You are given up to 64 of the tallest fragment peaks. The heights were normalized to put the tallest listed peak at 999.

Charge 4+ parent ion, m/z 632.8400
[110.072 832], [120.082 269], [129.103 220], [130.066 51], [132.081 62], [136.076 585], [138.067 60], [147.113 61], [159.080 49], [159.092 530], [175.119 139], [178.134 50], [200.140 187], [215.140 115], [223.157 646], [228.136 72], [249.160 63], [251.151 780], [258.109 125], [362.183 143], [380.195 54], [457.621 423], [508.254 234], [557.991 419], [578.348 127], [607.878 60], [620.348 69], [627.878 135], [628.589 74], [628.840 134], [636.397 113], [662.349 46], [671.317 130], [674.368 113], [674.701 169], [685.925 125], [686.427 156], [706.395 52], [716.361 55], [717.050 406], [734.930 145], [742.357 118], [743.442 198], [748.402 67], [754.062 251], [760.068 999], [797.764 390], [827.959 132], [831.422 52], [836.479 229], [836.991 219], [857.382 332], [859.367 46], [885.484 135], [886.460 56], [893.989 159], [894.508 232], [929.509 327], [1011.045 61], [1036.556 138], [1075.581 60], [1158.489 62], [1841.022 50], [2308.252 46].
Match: HLEGAYADWDVVMSRLRILRQ (prob. 0.90)
Mods: none
Chemical formula: C112H178N34O31S
Monoisotopic mass: 2527.3118 Da
Precursor error: +7.5 ppm
Intensity explained: 77%
Bond coverage: 10 of 20
Source protein: Gamma-butyrobetaine dioxygenase (BBOX1, O75936)
Organism: Homo sapiens
Ions assigned:
  110.072 imm(H)
  136.076 imm(Y)
  159.092 imm(W)
  223.157 a(2)
  251.151 b(2)
  258.109 internal EGA
  362.183 b(3)-H2O
  380.195 b(3)
  457.621 y(11)^3
  508.254 b(5)
  557.991 y(13)^3
  578.348 y(9)-NH3^2
  627.878 y(10)-NH3^2
  628.589 parent-NH3^4
  628.840 parent-NH3^4+i
  636.397 y(10)^2
  671.317 b(6)
  674.368 y(16)^3
  674.701 y(16)^3+i
  685.925 y(11)^2
  686.427 y(11)^2+i
  717.050 y(18)^3
  734.930 y(12)-NH3^2
  742.357 b(7)
  743.442 y(12)^2
  760.068 y(19)^3
  797.764 y(20)^3
  827.959 y(13)-NH3^2
  836.479 y(13)^2
  857.382 b(8)
  885.484 y(14)-NH3^2
  893.989 y(14)^2
  929.509 y(15)^2
  1011.045 y(16)^2
  1158.489 b(10)

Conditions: The sample comes from Homo sapiens. Dissociation method: HCD.